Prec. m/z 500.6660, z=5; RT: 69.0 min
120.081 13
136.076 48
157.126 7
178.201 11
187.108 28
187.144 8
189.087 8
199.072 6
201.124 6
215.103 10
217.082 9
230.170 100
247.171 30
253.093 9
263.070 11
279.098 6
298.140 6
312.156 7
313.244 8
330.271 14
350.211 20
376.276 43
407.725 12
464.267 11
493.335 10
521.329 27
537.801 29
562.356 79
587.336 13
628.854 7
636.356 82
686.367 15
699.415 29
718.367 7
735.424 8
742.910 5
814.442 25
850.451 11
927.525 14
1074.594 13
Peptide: K[TMT6plex]YDVDTLDM[Oxidation]VFLDHWK[TMT6plex] - almost certain
PTMs: a TMT 6/10/11-plex tag on K1, oxidation on M9 and a TMT 6/10/11-plex tag on K16
Formula: C110[13C]8H177N23[15N]2O32S
Theoretical neutral mass: 2498.2921 Da
Mass error: +0.6 ppm
From protein: Catechol O-methyltransferase (Comt, O88587)
Residues: 172-187
Protein's organism: Mus musculus
Peak assignments: 376.276 y1, 562.356 y2, 699.415 y3, 350.211 y3²⁺, 814.442 y4, 407.725 y4²⁺, 927.525 y5, 464.267 y5²⁺, 1074.594 y6, 537.801 y6²⁺, 587.336 y7²⁺, 718.367 y9²⁺, 521.329 b2, 636.356 b3, 735.424 b4, 850.451 b5, 686.367 y9-CH4SO²⁺, 330.271 a1, 493.335 a2, 187.108 int. DV-CO, 189.087 int. DT-CO, 199.072 int. DT-H2O, 215.103 int. DV, 217.082 int. DT, 253.093 int. DH, 263.070 int. DM[Oxidation], 279.098 int. YD, 120.081 imm. F, 136.076 imm. Y, 230.170 intact tag

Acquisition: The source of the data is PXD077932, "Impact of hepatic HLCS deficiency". Biological source: Mus musculus. Experimental condition: run type: fraction series; material: liver; genotype: Hlcs floxed; time: 24 h fasted; tmt mix: eGFP-injected control and iCre-injected Hlcs liver knockout; fraction: 4. Peptides were produced with trypsin as the protease. Fragmentation by HCD; spectra measured on Orbitrap Fusion Lumos.